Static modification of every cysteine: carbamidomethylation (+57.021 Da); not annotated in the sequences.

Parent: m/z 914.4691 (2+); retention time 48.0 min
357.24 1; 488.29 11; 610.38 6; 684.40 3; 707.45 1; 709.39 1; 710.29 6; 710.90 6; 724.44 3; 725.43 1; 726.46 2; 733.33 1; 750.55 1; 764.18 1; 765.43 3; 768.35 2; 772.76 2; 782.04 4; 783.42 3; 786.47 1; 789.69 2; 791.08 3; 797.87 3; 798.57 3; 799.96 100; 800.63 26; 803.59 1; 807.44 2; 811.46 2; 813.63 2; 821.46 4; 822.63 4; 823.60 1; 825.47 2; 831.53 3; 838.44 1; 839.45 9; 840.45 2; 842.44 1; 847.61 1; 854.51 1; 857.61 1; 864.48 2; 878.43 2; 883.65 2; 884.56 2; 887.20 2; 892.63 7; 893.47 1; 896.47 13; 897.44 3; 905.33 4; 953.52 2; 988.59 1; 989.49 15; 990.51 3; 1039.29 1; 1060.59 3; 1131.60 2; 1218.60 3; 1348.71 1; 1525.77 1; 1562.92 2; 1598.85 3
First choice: TQPPSVSAAPGQKVTISC - firm
Calculated mass: 1826.9196 Da
Precursor error: +2.2 ppm
Explained intensity: 54%
Bond coverage: 8 of 17
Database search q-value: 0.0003
Protein: Immunoglobulin lambda variable 1-51 (IGLV1-51, P01701)
Protein positions: 24-41
Precursor neutral mass: 1826.924 Da
Peaks accounted for: 707.45 -> y6+; 892.63 -> y8+; 989.49 -> y9+; 1060.59 -> y10+; 1218.60 -> y12+; 1598.85 -> y16+; 799.96 -> y16++; 610.38 -> b6+; 839.45 -> b9+; 1348.71 -> b14+; 1562.92 -> b16+; 782.04 -> b16++; 791.08 -> y16-H2O++; 821.46 -> b9-H2O+; 840.45 -> b9+ 13C; 893.47 -> y8+ 13C; 990.51 -> y9+ 13C

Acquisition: Origin (species): Homo sapiens. Conditions of this sample: method: Orbitrap Fusion Lumos, chymotrypsin digest, CID. Proteins were proteolysed with chymotrypsin. The spectra were recorded with CID fragmentation. Fragment masses are of low resolution, good to about 0.5 m/z.